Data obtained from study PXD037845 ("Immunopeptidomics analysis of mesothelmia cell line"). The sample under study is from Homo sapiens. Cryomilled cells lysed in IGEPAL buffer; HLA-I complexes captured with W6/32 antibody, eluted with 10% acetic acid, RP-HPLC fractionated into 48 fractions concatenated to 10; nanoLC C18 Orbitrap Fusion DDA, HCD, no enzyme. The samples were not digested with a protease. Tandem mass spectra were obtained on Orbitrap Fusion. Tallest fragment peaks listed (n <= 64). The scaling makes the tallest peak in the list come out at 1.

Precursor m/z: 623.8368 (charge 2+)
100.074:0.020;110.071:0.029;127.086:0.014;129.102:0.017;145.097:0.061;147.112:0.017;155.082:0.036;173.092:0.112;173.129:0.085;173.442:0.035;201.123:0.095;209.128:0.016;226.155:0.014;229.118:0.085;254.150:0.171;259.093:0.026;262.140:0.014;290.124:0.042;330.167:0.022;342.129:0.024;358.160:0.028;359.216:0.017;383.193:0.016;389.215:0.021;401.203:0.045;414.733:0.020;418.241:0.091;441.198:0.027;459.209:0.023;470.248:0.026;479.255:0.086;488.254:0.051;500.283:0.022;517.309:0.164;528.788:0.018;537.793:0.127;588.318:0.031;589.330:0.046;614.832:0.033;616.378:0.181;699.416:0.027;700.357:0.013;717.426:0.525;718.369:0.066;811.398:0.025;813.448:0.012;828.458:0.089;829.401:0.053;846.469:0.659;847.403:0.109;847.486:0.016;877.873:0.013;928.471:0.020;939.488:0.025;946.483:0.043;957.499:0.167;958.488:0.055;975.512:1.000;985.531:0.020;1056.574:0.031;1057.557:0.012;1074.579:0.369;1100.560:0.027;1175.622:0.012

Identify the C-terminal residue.
Lysine, written K.

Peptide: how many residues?
11 residues long.

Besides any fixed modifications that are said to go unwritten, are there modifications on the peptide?
No, none to report.

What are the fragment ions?
975.512 [y8]; 846.469 [y7]; 717.426 [y6]; 1074.579 [y9]; 616.378 [y5]; 254.150 [b3-H2O]; 957.499 [y8-H2O]; 517.309 [y4]; 537.793 [y9++]; 173.092 [b2]; 201.123 [TV internal]; 418.241 [y3]; 828.458 [y7-H2O]; 479.255 [y8-H2O++]; 229.118 [VE internal]; 173.129 [TV-CO internal]; 145.097 [a2]; 958.488 [y8-NH3]; 488.254 [y8++]; 401.203 [b4]; 155.082 [b2-H2O]; 614.832 [p-H2O++]; 1056.574 [y9-H2O]; 588.318 [y10++]; 358.160 [VEE internal]; 699.416 [y6-H2O]; 1100.560 [b10]; 259.093 [EE internal]; 459.209 [TVEE internal]; 330.167 [TVE internal]; 500.283 [y4-NH3]; 985.531 [b9]; 414.733 [y7-H2O++]; 528.788 [y9-H2O++]; 129.102 [y1-H2O]; 147.112 [y1]; 359.216 [y6++]; 383.193 [b4-H2O]; 262.140 [y2]; 1175.622 [y10]; 1057.557 [y9-NH3]

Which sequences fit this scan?
ATVEETVVRDK (confidence 99%)

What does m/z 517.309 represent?
m/z 517.309 is assigned as y4, that is, the last 4 residues (VRDK), charge 1+.

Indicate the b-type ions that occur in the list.
b2, b4, b9 and b10.

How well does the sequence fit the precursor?
m/z calculated: 623.8355. Resulting error: +2.1 ppm.

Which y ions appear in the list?
y1, y2, y3, y4, y5, y6, y7, y8, y9 and y10.